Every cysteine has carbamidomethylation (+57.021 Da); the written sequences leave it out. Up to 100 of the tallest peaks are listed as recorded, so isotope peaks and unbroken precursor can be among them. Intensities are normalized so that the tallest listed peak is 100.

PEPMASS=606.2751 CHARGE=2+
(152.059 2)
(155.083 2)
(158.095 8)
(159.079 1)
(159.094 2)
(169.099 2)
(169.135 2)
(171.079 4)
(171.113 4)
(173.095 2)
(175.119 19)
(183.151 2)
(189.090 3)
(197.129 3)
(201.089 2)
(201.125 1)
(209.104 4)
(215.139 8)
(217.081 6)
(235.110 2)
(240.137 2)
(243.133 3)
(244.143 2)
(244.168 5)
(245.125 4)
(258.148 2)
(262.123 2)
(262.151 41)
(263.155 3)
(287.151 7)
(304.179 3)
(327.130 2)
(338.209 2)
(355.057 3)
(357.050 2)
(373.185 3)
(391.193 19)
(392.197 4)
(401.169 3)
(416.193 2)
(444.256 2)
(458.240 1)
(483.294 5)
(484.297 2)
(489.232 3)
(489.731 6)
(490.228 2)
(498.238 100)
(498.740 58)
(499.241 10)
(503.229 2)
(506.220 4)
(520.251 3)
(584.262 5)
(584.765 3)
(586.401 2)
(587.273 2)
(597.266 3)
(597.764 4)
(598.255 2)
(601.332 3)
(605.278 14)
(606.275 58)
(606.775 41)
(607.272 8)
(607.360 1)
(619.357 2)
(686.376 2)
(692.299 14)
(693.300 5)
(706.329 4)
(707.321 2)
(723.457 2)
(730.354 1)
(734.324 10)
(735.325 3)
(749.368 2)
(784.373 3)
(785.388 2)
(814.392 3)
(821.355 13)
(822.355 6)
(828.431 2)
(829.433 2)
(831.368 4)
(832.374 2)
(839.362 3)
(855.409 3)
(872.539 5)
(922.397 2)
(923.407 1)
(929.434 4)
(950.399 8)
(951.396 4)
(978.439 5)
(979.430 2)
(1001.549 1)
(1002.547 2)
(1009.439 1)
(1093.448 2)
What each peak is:
- y1, 175.119
- y2, 262.151
- y3, 391.193
- y4, 506.220
- y5, 692.299
- y7++, 498.238
- b2, 217.081
- b4, 520.251
- b5, 706.329
- b6, 821.355
- b7, 950.399
- y1-NH3, 158.095
- y2-H2O, 244.143
- y2-NH3, 245.125
- y3-H2O, 373.185
- y6-NH3, 831.368
- y6-NH3++, 416.193
- y7-NH3, 978.439
- y7-H2O++, 489.232
- b4-NH3, 503.229
- a2, 189.090
- parent-H2O++, 597.266
- parent-NH3++, 597.764
- parent++, 606.275
- int(FR), 304.179
- int(DFRW), 605.278
- y2 M+1, 263.155
- y3 M+1, 392.197
- y7++ M+1, 498.740
- y7++ M+2, 499.241
- parent++ M+1, 606.775
- parent++ M+2, 607.272
- y5 M+1, 693.300
- b6 M+1, 822.355
- y6-NH3 M+1, 832.374
- b7 M+1, 951.396
Ranked matches:
1. TDFRWDESR (confidence 0.99)
PTMs: none; Monoisotopic mass: 1210.5367 Da; Precursor error: -0.9 ppm; Intensity explained: 74%; Backbone bonds with an ion: 6 of 8; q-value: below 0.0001; From protein: D-alanine--D-alanine ligase (ddl, Q5LU57); Observed mass: 1210.536 Da; Residues the ladder does not order: T1-D2, F3-R4

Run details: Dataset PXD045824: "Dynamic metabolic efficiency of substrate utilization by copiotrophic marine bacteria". The study covers Alteromonas macleodii and Ruegeria pomeroyi DSS-3. Digestion of the proteins employed trypsin. Analysis was carried out on Orbitrap Fusion.